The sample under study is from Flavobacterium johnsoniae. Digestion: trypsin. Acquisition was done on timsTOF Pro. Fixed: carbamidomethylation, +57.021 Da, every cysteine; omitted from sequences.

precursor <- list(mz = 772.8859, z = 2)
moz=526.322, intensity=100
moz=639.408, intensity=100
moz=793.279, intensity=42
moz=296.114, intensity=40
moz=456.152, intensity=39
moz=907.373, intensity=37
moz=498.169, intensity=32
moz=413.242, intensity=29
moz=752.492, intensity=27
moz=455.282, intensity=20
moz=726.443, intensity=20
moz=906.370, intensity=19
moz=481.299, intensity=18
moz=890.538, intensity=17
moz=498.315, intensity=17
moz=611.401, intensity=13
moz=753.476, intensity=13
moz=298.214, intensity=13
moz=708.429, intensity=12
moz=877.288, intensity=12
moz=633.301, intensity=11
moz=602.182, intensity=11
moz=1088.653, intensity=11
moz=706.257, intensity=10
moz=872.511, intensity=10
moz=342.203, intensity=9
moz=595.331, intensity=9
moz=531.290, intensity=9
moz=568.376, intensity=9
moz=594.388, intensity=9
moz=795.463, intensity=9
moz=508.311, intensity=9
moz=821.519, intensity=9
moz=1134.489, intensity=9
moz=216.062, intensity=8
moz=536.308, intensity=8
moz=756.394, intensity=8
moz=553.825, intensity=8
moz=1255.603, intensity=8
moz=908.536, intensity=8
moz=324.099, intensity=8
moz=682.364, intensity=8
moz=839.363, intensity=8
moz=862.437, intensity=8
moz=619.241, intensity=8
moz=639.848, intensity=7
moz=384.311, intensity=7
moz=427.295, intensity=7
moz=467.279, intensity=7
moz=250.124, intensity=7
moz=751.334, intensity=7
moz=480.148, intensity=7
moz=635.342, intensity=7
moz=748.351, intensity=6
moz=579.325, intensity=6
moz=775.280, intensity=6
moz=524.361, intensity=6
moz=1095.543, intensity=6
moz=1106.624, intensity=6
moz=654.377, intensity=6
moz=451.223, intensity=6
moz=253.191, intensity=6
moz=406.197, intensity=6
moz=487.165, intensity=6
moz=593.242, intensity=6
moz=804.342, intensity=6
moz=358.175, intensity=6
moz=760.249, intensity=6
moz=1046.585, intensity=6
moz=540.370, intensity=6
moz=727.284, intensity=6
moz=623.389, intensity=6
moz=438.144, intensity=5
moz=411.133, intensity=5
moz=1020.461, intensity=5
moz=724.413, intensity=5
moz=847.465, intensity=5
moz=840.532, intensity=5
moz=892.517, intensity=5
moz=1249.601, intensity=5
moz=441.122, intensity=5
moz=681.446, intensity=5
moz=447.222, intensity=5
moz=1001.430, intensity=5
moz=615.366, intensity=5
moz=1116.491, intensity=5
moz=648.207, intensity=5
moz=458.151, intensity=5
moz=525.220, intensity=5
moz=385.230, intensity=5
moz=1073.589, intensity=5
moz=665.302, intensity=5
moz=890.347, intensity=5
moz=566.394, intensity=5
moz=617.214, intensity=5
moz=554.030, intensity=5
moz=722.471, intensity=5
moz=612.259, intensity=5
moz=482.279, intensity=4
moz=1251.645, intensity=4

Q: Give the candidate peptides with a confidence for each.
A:
1. IAIIDILSSYCYN (high, 99%)

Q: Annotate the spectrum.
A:
| m/z | ion |
|---|---|
| 298.214 | b3 |
| 342.203 | int. IID |
| 411.133 | int. SYC |
| 413.242 | int. AIID |
| 438.144 | y3-H2O |
| 456.152 | y3 |
| 487.165 | int. YCY |
| 498.169 | int. SSYC |
| 508.311 | b5-H2O |
| 526.322 | b5 |
| 602.182 | y4-NH3 |
| 639.408 | b6 |
| 706.257 | y5 |
| 752.492 | b7 |
| 775.280 | y6-H2O |
| 793.279 | y6 |
| 821.519 | b8-H2O |
| 906.370 | y7 |
| 908.536 | b9-H2O |
| 1001.430 | y8-H2O |
| 1134.489 | y9 |

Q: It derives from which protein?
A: RagB/SusD domain protein (Fjoh_0404, A5FMX2), residues 131 to 143.

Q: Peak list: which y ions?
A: y3, y5, y6, y7 and y9.

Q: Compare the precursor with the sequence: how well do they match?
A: The m/z should be 772.8869 in theory, so the error is -1.3 ppm.